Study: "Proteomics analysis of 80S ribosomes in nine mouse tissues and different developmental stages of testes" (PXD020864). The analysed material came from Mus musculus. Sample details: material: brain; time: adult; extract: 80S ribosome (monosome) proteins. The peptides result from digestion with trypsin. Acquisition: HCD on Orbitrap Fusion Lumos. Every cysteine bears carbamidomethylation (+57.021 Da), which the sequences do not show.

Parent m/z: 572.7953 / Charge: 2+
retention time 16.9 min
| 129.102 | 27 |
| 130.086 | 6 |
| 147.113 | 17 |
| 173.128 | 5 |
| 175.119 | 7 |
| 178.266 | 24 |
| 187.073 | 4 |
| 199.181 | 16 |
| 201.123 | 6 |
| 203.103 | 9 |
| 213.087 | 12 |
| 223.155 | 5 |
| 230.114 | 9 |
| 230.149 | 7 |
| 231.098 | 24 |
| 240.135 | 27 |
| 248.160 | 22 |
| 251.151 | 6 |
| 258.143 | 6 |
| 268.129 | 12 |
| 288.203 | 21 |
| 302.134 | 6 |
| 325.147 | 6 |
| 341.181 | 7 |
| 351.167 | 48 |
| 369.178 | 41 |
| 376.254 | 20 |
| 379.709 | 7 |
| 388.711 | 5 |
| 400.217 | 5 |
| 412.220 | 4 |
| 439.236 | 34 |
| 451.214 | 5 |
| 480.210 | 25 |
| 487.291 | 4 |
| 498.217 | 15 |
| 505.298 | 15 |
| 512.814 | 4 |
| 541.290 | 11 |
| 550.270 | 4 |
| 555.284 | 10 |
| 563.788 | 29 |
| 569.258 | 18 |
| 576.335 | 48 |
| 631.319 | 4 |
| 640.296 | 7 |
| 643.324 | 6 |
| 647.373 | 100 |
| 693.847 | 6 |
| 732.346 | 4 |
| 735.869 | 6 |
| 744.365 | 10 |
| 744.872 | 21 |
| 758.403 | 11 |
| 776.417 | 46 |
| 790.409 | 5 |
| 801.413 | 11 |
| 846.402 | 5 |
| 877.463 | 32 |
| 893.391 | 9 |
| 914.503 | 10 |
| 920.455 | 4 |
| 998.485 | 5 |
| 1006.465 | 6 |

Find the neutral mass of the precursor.
It is 1143.576 Da, since (m/z − 1.00728) × 2 gives that value.

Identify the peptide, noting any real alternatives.
(pyro)-QGVTEAAEKTK - 99%

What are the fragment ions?
147.113  y1+
248.160  y2+
376.254  y3+
505.298  y4+
576.335  y5+
647.373  y6+
776.417  y7+
388.711  y7++
877.463  y8+
439.236  y8++
268.129  b3+
369.178  b4+
498.217  b5+
569.258  b6+
640.296  b7+
998.485  b10+
129.102  y1-H2O+
130.086  y1-NH3+
230.149  y2-H2O+
487.291  y4-H2O+
758.403  y7-H2O+
379.709  y7-H2O++
351.167  b4-H2O+
480.210  b5-H2O+
240.135  a3+
341.181  a4+
563.788  parent-H2O++
173.128  internal VT-CO
201.123  internal VT
203.103  internal TE-CO
213.087  internal TE-H2O
231.098  internal TE
258.143  internal EK
302.134  internal TEA
400.217  internal AAEK

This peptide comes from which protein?
Beta-synuclein (Sncb, Q91ZZ3), residues 24 to 34; the same sequence is also encoded elsewhere (other genes: 1).

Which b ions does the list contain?
b3, b4, b5, b6, b7 and b10.

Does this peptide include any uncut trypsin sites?
1, namely after K9.